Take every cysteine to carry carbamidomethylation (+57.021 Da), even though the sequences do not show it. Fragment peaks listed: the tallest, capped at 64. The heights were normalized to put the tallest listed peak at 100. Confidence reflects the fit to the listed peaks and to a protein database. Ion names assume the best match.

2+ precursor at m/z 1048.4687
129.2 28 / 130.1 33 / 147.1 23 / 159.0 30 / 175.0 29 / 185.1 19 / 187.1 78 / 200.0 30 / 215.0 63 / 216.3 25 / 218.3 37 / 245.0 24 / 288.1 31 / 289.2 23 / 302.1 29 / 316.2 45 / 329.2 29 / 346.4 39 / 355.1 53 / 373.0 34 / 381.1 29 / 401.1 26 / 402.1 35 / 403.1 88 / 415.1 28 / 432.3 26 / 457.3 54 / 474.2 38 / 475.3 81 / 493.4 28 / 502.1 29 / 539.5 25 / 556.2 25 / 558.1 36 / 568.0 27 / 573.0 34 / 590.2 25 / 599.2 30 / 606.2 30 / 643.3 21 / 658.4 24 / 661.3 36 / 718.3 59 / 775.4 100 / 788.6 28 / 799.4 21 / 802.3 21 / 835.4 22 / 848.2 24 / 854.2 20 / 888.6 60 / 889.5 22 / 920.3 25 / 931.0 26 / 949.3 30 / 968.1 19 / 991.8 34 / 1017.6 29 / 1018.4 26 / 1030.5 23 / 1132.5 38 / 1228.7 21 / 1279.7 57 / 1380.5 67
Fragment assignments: y1-18 = 129.2, y1 = 147.1, a2 = 187.1, b2 = 215.0, y2 = 218.3, a3 = 288.1, b3 = 316.2, y3-17 = 329.2, y3 = 346.4, b4-18 = 355.1, b4 = 373.0, y4 = 475.3, b5 = 502.1, y5 = 590.2, b6-18 = 599.2, y6-18 = 643.3, y6 = 661.3, y7 = 718.3, y8 = 775.4, b8-18 = 799.4, y9 = 888.6, y9 isotope = 889.5, y10 = 1017.6, y11 = 1132.5, y12 = 1279.7, y13 = 1380.5
Likeliest peptide: DVTGEDVTFDELGGADEQAK
Est. probability: 0.99
Mods: none | Molecular formula: C87H134N22O38 | Monoisotopic mass: 2094.9229 Da | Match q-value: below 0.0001 | Protein match: Propionyl-CoA carboxylase beta chain (MSMEG_6391, A0R616) | Residues: 200-219 | Taxon: Mycolicibacterium smegmatis | Observed mass: 2094.923 Da

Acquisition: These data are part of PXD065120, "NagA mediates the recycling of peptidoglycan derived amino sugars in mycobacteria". Derived from Mycolicibacterium smegmatis. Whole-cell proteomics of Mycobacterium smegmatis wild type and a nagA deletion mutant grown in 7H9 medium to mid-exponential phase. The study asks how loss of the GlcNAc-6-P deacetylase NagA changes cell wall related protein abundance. Conditions of this sample: material: whole cells; medium: Middlebrook 7H9; time: mid-exponential phase (OD600 0.8); genotype: nagA deletion mutant. The protein sample was treated with trypsin for digestion. Analysis was carried out on Orbitrap Fusion. Fragment masses are of low resolution, good to about 0.5 m/z.